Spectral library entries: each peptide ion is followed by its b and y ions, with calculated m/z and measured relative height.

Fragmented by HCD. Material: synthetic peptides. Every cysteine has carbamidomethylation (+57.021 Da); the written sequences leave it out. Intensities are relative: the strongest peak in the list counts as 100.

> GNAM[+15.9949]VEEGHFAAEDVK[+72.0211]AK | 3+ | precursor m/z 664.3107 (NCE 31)
147.113	100	y1
172.072	33	b2
218.150	31	y2
243.109	28	b3
390.144	8	b4
418.266	14	y3
452.243	5	y8^2
471.193	2	b9^2
517.334	12	y4
594.306	9	y10^2
618.255	10	b6
622.817	3	y11^2
687.338	13	y12^2
751.860	20	y13^2
761.404	5	y6
787.333	7	b15^2
801.394	45	y14^2
832.441	29	y7
874.912	33	y15^2
903.478	20	y8
910.430	1	y16^2
1050.547	25	y9
1187.605	5	y10
1230.521	3	b12
1244.627	3	y11
1373.670	2	y12

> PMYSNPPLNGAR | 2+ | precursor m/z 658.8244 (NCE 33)
175.119	100	y1
229.101	8	b2
246.156	4	y2
303.178	4	y3
392.164	4	b3
690.292	6	b6
724.410	33	y7
838.453	6	y8
925.485	8	y9
1088.548	12	y10
1142.530	9	b11

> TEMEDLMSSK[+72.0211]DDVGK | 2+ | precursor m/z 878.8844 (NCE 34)
147.113	11	y1
204.134	31	y2
231.098	100	b2
303.203	18	y3
362.138	13	b3
418.230	23	y4
491.181	7	b4
533.257	22	y5
606.208	11	b5
719.292	5	b6
733.373	18	y6
820.405	29	y7
907.437	76	y8
1038.477	68	y9
1151.561	25	y10
1224.512	4	b10
1266.588	32	y11
1395.631	20	y12
1526.671	14	y13